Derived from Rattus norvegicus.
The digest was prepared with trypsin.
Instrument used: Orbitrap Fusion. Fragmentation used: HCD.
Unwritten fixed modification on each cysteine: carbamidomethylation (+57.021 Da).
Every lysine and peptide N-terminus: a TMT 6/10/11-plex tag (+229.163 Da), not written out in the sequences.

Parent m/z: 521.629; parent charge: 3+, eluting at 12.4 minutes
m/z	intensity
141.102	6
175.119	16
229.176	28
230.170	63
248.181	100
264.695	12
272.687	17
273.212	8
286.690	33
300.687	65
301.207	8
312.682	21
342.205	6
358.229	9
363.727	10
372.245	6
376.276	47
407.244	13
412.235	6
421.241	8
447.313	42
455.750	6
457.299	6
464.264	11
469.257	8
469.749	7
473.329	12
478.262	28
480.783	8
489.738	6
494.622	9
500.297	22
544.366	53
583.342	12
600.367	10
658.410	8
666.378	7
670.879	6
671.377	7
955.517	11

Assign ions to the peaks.
376.276 = y1 +K, 447.313 = y2 +A, 544.366 = y3 +P, 272.687 = y3^2+, 658.410 = y4 +N, 600.367 = b3 +RVD, 300.687 = b3^2+, 583.342 = b3-17, 955.517 = b7-64, 500.297 = p-64^3+, 230.170 = intact tag

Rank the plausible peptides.
RVDM[+15.9949]ASNPAK (prob. 99%)